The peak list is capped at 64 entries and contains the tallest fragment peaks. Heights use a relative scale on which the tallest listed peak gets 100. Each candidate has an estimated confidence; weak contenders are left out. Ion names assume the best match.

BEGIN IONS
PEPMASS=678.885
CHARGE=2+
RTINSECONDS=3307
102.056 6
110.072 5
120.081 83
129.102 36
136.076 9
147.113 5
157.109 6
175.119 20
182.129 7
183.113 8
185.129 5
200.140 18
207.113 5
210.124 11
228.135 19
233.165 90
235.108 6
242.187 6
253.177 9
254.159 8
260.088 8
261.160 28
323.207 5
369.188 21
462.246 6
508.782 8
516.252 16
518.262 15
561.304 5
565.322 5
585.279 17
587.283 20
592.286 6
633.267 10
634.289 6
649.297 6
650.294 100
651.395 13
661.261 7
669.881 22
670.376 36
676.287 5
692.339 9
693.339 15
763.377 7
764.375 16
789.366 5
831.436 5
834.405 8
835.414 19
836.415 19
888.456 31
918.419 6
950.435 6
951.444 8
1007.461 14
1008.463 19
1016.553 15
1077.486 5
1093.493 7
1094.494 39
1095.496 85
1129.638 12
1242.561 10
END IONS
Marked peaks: y1 +R 175.119 | y6 831.436 | y7 +G 888.456 | y8 +K 1016.553 | y8++ 508.782 | y9 +I 1129.638 | y9++ 565.322 | b2 +QV 228.135 | y1-H2O 157.109 | b2-H2O 210.124 | b3-H2O 323.207 | a2 200.140 | parent-H2O++ 669.881 | parent-NH3++ 670.376 | imm(E) 102.056
First choice: QVIKGWEEVLR (confidence 99%)
Modified residues: none | Theoretical neutral mass: 1355.7561 Da | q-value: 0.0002 | Protein: peptidylprolyl isomerase (Esi_0002_0313, D7FQE6) | Protein positions: 109-119 | Taxon: Ectocarpus siliculosus | Measured neutral mass: 1355.755 Da

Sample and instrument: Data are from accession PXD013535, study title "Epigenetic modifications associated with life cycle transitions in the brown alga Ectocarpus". organism=Ectocarpus siliculosus. Recorded for this sample: strain: Ec32; material: histones from isolated nuclei; extract: acid-extracted histones, SDS-PAGE gel band, protease digest. The digestion used trypsin. Acquisition: HCD on Q Exactive HF-X.